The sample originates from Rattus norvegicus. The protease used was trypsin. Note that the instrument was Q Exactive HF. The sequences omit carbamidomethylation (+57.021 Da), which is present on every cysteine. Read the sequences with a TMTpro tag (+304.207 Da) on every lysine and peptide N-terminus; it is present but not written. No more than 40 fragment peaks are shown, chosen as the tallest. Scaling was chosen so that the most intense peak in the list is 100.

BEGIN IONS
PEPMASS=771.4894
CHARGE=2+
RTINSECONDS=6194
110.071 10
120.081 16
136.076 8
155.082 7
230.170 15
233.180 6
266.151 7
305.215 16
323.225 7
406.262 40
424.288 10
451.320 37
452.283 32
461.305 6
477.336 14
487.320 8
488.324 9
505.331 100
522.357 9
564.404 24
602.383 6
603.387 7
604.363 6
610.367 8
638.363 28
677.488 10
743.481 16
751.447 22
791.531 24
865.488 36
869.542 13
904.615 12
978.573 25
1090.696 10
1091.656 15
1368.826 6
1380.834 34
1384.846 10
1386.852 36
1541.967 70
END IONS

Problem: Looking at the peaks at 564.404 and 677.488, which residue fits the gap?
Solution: The step is 113.084; leucine or isoleucine (L/I) has residue mass 113.084 and matches it.

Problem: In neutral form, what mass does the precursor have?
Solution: First m/z − 1.00728, then × 2: 1540.964 Da.

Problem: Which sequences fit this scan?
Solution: FWINIIK (firm, 99%)

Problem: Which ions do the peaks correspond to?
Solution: 120.081: imm F, 305.215: whole tag, 424.288: a1, 451.320: y1, 452.283: b1, 564.404: y2, 610.367: a2, 638.363: b2, 677.488: y3, 751.447: b3, 791.531: y4, 865.488: b4, 904.615: y5, 978.573: b5, 1090.696: y6, 1091.656: b6, 1541.967: precursor

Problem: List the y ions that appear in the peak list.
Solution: y1, y2, y3, y4, y5 and y6.